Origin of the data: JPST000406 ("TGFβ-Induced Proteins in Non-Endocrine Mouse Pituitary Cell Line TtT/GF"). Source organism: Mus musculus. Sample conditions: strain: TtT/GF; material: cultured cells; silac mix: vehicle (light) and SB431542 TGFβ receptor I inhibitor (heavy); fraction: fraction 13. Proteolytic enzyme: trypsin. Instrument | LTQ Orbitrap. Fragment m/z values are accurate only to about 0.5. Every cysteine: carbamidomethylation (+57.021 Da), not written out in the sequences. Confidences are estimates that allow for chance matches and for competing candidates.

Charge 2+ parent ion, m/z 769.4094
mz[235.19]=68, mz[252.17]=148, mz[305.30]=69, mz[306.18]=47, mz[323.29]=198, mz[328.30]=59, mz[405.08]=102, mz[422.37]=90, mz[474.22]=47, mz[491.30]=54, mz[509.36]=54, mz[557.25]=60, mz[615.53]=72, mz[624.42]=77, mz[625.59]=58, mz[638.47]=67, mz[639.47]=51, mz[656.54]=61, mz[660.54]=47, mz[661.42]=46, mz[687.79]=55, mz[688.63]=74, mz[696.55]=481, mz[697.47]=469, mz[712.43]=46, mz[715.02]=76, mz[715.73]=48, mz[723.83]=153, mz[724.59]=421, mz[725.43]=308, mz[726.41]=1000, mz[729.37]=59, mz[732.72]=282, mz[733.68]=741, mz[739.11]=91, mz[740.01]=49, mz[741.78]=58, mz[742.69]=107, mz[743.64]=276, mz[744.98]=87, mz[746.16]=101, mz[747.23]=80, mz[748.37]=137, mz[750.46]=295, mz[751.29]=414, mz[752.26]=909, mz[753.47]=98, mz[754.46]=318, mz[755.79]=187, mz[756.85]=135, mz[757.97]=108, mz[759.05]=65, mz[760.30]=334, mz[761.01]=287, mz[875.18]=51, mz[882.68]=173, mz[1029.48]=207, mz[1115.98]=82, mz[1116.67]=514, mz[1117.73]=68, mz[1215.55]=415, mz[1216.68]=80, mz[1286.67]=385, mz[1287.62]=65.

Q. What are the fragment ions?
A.
557.25 → y5
882.68 → y8 +DPL
1029.48 → y9 +F
1116.67 → y10 +S
712.43 → y13(2+) +HAV
422.37 → b4
509.36 → b5 +S
656.54 → b6 +F
750.46 → y7-NH3
405.08 → b4-NH3
491.30 → b5-H2O
638.47 → b6-H2O
252.17 → b2 or y2
323.29 → y3 or b3
1215.55 → y11 or b11
1286.67 → y12 or b12
760.30 → p-H2O(2+)
1117.73 → y10 iso1

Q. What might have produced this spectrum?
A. NHAVSFDPLFSAVK[+6.0201] (0.99)

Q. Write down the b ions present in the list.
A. b4, b5 and b6.

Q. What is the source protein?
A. N-acetylated-alpha-linked acidic dipeptidase 2 (Naalad2, Q9CZR2), residues 614 to 627.